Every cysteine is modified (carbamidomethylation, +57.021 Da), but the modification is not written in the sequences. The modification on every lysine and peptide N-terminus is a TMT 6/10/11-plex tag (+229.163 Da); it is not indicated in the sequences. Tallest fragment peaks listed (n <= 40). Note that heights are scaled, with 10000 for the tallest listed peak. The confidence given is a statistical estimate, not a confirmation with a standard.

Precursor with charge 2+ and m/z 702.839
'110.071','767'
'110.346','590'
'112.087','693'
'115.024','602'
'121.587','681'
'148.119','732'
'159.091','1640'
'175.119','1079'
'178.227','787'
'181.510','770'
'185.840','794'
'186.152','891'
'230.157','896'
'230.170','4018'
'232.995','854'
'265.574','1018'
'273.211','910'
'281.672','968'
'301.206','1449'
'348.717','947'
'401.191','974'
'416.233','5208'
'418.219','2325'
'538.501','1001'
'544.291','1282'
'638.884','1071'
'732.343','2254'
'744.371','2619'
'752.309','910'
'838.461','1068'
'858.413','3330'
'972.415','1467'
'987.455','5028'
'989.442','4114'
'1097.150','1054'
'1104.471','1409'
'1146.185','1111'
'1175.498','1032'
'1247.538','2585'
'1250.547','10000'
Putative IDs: {"ADQEANEWGR": "99%"}
PTMs: only the fixed ones
Bond coverage: 8 of 9
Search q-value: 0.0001
Protein's organism: Felis catus
Interpreted peaks: 112.087: imm R-NH3, 159.091: imm W, 175.119: y1, 230.170: whole tag, 273.211: a1, 301.206: b1, 401.191: y3-NH3, 416.233: b2, 418.219: y3, 544.291: b3, 732.343: y6, 744.371: b5, 858.413: b6, 972.415: y8-NH3, 987.455: b7, 989.442: y8, 1104.471: y9

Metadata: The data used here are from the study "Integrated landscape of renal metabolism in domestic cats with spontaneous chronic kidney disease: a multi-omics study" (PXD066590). Sample from Felis catus. Sample details: material: kidney medulla. The digestion used trypsin. Mass spectrometer: Orbitrap Fusion Lumos.